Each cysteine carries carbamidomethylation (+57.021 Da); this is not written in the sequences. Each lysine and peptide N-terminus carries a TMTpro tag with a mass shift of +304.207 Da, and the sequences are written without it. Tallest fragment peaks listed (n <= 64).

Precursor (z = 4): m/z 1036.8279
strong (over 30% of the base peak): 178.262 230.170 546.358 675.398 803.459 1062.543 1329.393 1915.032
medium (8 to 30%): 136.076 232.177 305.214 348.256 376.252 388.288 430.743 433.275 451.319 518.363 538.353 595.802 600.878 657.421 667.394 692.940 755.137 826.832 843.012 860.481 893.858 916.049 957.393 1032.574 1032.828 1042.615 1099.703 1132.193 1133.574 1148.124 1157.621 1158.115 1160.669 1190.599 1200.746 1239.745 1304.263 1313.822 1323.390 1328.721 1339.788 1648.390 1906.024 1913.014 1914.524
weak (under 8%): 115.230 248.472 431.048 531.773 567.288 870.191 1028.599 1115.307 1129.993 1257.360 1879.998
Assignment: AGLEQGSDAGYLAESQKFGELALTKESK
Conf.: 0.99
Mods: only the fixed ones
Molecular formula: C159[13C]28H303N37[15N]8O58
Theoretical neutral mass: 4143.2846 Da
Explained intensity: 55%
Order taken from the database: S7-D8, Y11-L12, S15-Q16, F18-L21
Explained peaks:
| m/z | ion |
|---|---|
| 136.076 | imm(Y) |
| 305.214 | intact tag |
| 348.256 | a1+ |
| 376.252 | b1+ |
| 433.275 | b2+ |
| 451.319 | y1+ |
| 518.363 | a3+ |
| 538.353 | y2+ |
| 546.358 | b3+ |
| 600.878 | y5++ |
| 657.421 | y6++ |
| 667.394 | y3+ |
| 675.398 | b4+ |
| 692.940 | y7++ |
| 755.137 | y12+++ |
| 803.459 | b5+ |
| 826.832 | y14+++ |
| 860.481 | b6+ |
| 916.049 | y11++ |
| 1032.574 | parent-NH3++++ |
| 1032.828 | parent-NH3++++ isotope |
| 1062.543 | b8+ |
| 1099.703 | y4+ |
| 1132.193 | y12++ |
| 1133.574 | b9+ |
| 1157.621 | b17++ |
| 1158.115 | b17++ isotope |
| 1190.599 | b10+ |
| 1200.746 | y5+ |
| 1239.745 | y14++ |
| 1304.263 | y15++ |
| 1313.822 | y6+ |
| 1339.788 | y16++ |

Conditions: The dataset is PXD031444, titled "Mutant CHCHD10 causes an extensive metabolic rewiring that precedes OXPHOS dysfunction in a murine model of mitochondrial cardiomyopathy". Sample species: Mus musculus. Sample conditions: material: heart. Proteins were cut into peptides with trypsin. Instrument: Orbitrap Fusion Lumos (fragmentation by HCD).